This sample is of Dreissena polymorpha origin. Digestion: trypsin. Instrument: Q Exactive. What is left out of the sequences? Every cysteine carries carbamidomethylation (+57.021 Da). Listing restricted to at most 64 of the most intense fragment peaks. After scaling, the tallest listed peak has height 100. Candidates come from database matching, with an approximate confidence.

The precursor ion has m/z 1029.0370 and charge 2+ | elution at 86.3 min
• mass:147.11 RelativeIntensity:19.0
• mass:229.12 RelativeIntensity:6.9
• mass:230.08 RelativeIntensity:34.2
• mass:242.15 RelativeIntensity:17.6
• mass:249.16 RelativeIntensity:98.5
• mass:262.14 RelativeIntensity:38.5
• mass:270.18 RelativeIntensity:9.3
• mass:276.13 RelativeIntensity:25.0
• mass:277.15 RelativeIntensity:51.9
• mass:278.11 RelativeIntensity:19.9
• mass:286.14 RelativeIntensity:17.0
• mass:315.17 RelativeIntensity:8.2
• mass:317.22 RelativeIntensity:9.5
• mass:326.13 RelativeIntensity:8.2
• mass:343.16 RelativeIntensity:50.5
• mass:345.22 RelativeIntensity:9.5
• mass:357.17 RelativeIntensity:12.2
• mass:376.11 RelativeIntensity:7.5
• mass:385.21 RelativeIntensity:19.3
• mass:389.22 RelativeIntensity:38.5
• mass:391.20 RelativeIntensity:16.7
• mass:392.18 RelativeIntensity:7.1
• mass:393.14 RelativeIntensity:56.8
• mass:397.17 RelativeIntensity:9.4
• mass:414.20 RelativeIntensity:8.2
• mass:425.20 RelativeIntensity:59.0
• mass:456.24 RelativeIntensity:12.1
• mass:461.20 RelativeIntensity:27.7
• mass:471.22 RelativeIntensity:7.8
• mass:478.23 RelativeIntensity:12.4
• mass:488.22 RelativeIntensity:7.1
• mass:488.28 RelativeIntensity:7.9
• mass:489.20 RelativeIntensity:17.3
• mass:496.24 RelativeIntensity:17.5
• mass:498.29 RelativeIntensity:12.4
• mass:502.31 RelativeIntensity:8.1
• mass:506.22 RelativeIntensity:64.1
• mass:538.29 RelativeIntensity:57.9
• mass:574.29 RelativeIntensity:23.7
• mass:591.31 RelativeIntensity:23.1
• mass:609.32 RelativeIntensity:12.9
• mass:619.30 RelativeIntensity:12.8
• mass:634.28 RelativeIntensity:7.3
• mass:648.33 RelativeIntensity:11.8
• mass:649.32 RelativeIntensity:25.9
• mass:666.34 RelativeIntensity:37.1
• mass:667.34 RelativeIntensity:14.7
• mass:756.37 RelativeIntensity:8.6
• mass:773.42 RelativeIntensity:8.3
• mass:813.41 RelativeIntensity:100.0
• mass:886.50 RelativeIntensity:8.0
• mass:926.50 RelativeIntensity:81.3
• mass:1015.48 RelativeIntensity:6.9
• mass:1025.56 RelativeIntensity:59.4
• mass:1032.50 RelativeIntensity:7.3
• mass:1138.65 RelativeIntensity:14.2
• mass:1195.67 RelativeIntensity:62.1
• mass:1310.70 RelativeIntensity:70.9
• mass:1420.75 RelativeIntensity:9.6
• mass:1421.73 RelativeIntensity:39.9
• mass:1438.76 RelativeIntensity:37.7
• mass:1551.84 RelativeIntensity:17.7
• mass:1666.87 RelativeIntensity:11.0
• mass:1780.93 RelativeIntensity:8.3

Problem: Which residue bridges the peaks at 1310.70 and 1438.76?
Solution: It works out to 128.06, which fits glutamine (Q) (residue mass 128.06).

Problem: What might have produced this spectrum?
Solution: LYNDLQDGLVIFQLYDK (0.99)

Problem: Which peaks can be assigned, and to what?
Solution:
| m/z | ion |
|---|---|
| 147.11 | y1+ |
| 229.12 | internal-DL |
| 230.08 | internal-ND |
| 242.15 | internal-LQ |
| 249.16 | a2+ |
| 262.14 | y2+ |
| 270.18 | internal-GLV |
| 276.13 | internal-FQ |
| 277.15 | b2+ |
| 278.11 | internal-YN |
| 286.14 | internal-DGL |
| 343.16 | internal-NDL |
| 357.17 | internal-DLQ |
| 385.21 | internal-DGLV |
| 389.22 | internal-IFQ |
| 391.20 | b3+ |
| 393.14 | internal-YND |
| 414.20 | internal-LQDG |
| 425.20 | y3+ |
| 478.23 | a4+ |
| 489.20 | b4-NH3+ |
| 502.31 | internal-IFQL |
| 506.22 | b4+ |
| 538.29 | y4+ |
| 591.31 | a5+ |
| 619.30 | b5+ |
| 648.33 | y5-H2O+ |
| 649.32 | y5-NH3+ |
| 666.34 | y5+ |
| 813.41 | y6+ |
| 926.50 | y7+ |
| 1025.56 | y8+ |
| 1032.50 | b9+ |
| 1138.65 | y9+ |
| 1195.67 | y10+ |
| 1310.70 | y11+ |
| 1420.75 | y12-H2O+ |
| 1421.73 | y12-NH3+ |
| 1438.76 | y12+ |
| 1551.84 | y13+ |
| 1666.87 | y14+ |

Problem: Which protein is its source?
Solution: Calponin-homology (CH) domain-containing protein (DPMN_006175, A0A9D4RUM4), residues 13 to 29.